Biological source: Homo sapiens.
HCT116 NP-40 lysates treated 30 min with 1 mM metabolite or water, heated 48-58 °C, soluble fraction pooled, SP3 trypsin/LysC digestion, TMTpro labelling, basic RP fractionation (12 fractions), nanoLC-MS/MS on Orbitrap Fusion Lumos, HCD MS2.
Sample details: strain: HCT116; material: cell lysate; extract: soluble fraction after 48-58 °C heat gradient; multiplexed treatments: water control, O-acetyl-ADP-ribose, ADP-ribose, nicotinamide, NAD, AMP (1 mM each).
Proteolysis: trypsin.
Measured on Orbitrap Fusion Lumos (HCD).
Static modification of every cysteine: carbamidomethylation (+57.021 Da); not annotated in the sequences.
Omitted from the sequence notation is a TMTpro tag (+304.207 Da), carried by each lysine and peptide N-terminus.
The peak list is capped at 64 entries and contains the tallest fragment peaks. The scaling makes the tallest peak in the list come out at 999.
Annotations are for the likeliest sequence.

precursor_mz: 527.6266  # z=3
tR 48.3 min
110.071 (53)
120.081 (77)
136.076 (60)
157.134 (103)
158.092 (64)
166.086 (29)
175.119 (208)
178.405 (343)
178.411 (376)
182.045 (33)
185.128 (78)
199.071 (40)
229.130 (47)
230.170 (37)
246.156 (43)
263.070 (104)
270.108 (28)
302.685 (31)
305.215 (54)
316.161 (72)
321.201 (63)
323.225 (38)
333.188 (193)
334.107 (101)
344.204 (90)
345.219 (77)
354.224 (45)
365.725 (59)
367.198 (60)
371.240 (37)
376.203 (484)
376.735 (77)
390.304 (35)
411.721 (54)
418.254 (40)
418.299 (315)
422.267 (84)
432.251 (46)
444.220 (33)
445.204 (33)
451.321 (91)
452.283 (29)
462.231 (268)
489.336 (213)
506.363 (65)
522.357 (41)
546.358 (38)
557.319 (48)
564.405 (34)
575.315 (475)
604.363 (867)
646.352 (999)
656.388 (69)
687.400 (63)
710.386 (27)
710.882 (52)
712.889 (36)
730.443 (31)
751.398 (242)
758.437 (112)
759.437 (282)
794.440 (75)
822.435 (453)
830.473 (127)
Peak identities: 175.119: y1 +R, 246.156: y2 +A, 333.188: y3 +S, 462.231: y4 +E, 575.315: y5 +L, 646.352: y6 +A, 759.437: y7 +L, 830.473: y8 +A, 418.299: b1 +L, 489.336: b2 +A, 604.363: b3 +D, 751.398: b4 +M[Oxidation], 822.435: b5 +A, 158.092: y1-NH3, 229.130: y2-NH3, 316.161: y3-NH3, 444.220: y4-H2O, 445.204: y4-NH3, 687.400: b4-CH4SO, 758.437: b5-CH4SO, 390.304: a1, 794.440: a5, 157.134: int(AL-CO), 185.128: int(AL), 263.070: int(DM[Oxidation]), 334.107: int(ADM[Oxidation]), 305.215: tag ion
Sequences that fit:
#1 LADM[Oxidation]ALALESAR 0.99
Calculated mass: 1579.8564 Da
Explained intensity: 66%
Protein: Short-chain specific acyl-CoA dehydrogenase, mitochondrial (ACADS, P16219)
Protein positions: 314-325
Taxon: Homo sapiens
Neutral mass: 1579.858 Da